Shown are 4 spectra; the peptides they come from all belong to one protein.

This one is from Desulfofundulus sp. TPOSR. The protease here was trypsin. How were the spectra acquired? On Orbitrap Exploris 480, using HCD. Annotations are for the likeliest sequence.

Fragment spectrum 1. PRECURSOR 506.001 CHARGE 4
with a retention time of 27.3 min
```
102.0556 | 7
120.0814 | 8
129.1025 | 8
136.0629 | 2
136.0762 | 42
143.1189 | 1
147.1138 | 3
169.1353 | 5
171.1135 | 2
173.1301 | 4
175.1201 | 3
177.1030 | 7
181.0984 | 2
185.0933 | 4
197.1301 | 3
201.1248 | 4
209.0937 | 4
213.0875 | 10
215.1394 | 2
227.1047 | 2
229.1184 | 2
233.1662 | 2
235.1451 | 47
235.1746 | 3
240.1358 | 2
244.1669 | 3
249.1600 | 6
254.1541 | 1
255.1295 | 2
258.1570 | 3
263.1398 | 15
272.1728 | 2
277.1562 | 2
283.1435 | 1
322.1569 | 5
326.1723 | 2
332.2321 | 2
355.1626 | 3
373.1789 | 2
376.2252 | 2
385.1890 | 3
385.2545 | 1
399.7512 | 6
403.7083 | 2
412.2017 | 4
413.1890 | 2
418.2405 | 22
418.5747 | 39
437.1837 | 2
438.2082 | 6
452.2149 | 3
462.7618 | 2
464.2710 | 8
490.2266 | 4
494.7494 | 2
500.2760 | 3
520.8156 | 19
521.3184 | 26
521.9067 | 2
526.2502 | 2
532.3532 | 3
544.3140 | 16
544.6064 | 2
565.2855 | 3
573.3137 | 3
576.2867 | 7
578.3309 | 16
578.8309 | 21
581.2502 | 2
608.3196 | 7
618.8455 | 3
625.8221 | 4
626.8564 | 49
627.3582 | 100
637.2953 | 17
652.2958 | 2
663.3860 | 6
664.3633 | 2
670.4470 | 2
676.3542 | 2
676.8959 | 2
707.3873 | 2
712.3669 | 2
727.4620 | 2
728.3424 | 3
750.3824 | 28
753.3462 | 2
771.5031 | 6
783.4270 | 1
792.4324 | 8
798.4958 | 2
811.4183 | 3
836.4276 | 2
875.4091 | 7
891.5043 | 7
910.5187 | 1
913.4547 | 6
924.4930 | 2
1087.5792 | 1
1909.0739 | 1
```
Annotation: y1 (175.1201), y2 (322.1569), y3 (437.1837), y4 (565.2855), y4(2+) (283.1435), y5 (728.3424), y6 (875.4091), y6(2+) (438.2082), y7(2+) (494.7494), y8(2+) (576.2867), y9(2+) (625.8221), y10(2+) (676.3542), b3 (373.1789), y2-CH4SO (258.1570), y6-CH4SO (811.4183), b2-H2O (240.1358), b3-H2O (355.1626), b4-H2O (452.2149), b4-NH3(2+) (227.1047), b5-H2O (581.2502), b6-H2O (652.2958), b7-H2O (753.3462), a1 (102.0556), Imm-F (120.0814), Imm-Y (136.0762)
Call: EKDPEATVYIFYKDM(ox)R [99%]

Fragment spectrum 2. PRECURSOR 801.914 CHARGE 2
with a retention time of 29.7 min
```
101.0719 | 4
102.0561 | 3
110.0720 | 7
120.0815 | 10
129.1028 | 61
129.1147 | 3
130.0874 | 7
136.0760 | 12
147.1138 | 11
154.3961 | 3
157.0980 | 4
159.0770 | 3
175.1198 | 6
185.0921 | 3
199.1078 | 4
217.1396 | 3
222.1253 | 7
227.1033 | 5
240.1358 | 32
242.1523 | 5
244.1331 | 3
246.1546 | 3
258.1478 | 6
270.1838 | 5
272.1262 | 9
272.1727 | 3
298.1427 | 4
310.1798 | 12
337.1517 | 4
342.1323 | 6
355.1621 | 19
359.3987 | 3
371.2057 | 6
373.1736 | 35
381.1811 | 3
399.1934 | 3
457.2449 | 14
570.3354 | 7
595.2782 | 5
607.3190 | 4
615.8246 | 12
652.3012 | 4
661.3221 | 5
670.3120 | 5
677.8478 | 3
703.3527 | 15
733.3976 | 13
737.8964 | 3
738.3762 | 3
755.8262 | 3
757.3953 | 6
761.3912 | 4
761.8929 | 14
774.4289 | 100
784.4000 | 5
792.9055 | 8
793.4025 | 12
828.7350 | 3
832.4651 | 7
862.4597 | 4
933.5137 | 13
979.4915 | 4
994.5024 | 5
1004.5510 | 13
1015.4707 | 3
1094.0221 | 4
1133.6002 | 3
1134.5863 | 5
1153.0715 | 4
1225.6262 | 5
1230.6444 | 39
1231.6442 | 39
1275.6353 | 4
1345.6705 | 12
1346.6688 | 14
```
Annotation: y1 (147.1138), y2 (310.1798), y3 (457.2449), y4 (570.3354), y5 (733.3976), y6 (832.4651), y7 (933.5137), y8 (1004.5510), y9 (1133.6002), y10 (1230.6444), y10(2+) (615.8246), y11 (1345.6705), b2 (258.1478), b3 (373.1736), b6 (670.3120), y1-H2O (129.1028), y1-NH3 (130.0874), y10-NH3(2+) (607.3190), b2-H2O (240.1358), b3-H2O (355.1621), b6-H2O (652.3012), b9-H2O (1015.4707), b11-H2O (1275.6353), a1 (102.0561), p-H2O(2+) (792.9055), p-NH3(2+) (793.4025), int(PE-CO) (199.1078), int(PE) (227.1033), int(KD) (244.1331), int(PEA) (298.1427), int(DPE) (342.1323), int(PEATVY) (661.3221), Imm-F (120.0815), Imm-Y (136.0760), y10 iso1 (1231.6442), y11 iso1 (1346.6688)
Call: EKDPEATVYIFYK [99%]

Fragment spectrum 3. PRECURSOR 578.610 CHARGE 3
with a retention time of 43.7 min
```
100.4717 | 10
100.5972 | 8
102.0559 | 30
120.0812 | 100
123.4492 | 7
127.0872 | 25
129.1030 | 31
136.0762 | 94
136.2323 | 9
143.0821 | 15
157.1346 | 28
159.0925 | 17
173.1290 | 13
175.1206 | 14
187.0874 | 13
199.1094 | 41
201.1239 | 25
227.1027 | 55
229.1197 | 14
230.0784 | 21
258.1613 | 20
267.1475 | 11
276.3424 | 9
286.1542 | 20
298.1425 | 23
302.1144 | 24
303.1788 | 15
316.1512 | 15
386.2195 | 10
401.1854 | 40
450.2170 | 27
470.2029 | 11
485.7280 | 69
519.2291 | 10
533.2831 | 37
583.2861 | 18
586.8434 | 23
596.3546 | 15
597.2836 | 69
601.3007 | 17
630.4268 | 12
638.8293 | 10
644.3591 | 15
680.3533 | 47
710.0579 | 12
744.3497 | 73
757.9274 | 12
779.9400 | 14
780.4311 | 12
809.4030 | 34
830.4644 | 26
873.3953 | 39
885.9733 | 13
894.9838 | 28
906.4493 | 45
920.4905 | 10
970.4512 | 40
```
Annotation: y1 (175.1206), y2 (303.1788), y3 (450.2170), y4 (597.2836), y5 (744.3497), y6 (873.3953), y7 (970.4512), y7(2+) (485.7280), b2 (286.1542), b3 (401.1854), b5 (601.3007), y3-CH4SO (386.2195), y4-CH4SO (533.2831), y5-CH4SO (680.3533), y6-CH4SO (809.4030), y7-CH4SO (906.4493), b5-H2O (583.2861), a2 (258.1613), int(LS-CO) (173.1290), int(PE-CO) (199.1094), int(LS) (201.1239), int(PE) (227.1027), int(DL) (229.1197), int(DLS-H2O) (298.1425), int(WD) (302.1144), int(DLS) (316.1512), Imm-E (102.0559), Imm-F (120.0812), Imm-Y (136.0762), Imm-W (159.0925)
Call: VWDLSYPEFFM(ox)QR [99%]

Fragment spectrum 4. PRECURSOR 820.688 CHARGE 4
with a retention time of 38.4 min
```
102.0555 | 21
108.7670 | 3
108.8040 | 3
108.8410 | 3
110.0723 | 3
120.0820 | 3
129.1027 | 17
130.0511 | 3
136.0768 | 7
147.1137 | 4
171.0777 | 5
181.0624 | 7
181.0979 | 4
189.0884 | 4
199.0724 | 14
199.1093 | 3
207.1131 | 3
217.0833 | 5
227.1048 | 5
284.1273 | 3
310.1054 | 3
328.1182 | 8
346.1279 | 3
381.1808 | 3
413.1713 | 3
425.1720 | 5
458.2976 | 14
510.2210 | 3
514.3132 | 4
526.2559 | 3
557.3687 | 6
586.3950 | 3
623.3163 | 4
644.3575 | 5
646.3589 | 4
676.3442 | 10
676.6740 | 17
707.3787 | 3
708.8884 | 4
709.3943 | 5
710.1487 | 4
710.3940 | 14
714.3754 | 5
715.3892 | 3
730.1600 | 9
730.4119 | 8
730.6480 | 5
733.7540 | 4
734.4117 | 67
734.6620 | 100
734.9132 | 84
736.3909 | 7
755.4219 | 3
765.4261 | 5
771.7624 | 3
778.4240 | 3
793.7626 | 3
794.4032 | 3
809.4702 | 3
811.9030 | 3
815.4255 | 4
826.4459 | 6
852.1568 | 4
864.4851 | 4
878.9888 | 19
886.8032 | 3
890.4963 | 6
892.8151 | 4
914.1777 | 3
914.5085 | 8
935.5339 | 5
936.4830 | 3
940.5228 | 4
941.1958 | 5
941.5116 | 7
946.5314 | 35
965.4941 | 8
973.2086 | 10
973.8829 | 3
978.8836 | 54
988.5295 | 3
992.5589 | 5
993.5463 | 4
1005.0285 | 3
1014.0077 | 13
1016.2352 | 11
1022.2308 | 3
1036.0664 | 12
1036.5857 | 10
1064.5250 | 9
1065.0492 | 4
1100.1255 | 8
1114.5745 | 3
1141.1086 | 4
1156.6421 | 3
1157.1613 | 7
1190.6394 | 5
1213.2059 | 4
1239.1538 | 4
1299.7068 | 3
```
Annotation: y1 (147.1137), y4 (458.2976), y5 (557.3687), y11(2+) (644.3575), y12(2+) (708.8884), y13(2+) (765.4261), y15(2+) (878.9888), y16(2+) (935.5339), y17(2+) (992.5589), y18(2+) (1036.0664), y19(2+) (1100.1255), y19(3+) (733.7540), y20(2+) (1156.6421), y21(2+) (1213.2059), y22(3+) (852.1568), y23(3+) (890.4963), y24(3+) (914.1777), y25(3+) (946.5314), y26(3+) (978.8836), y26(4+) (734.4117), b2 (217.0833), b3 (346.1279), y1-H2O (129.1027), b2-H2O (199.0724), b3-H2O (328.1182), b4-H2O (425.1720), a1 (102.0555), a2 (189.0884), int(PAD) (284.1273), int(PPAD) (381.1808), int(PADE) (413.1713), int(PPADE) (510.2210), int(PADEI) (526.2559), Imm-Y (136.0768), y12(2+) iso1 (709.3943), y26(4+) iso1 (734.6620), y26(4+) iso2 (734.9132), y24(3+) iso1 (914.5085)
Call: ESEPPADEIIKSNILNLEYRQGPEVPTLK [99%]

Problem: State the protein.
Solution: Putative adenylylsulfate reductase-associated electron transfer protein QmoB (SAMN02745219_03060, A0A1M6L585, Desulfofundulus thermosubterraneus).

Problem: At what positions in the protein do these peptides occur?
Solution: EKDPEATVYIFYK (330-342), EKDPEATVYIFYKDMR (330-345), ESEPPADEIIKSNILNLEYRQGPEVPTLK (426-454), VWDLSYPEFFMQR (517-529).

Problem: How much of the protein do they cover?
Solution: Of the 736 residues in the protein, the peptides cover 58, or 8%.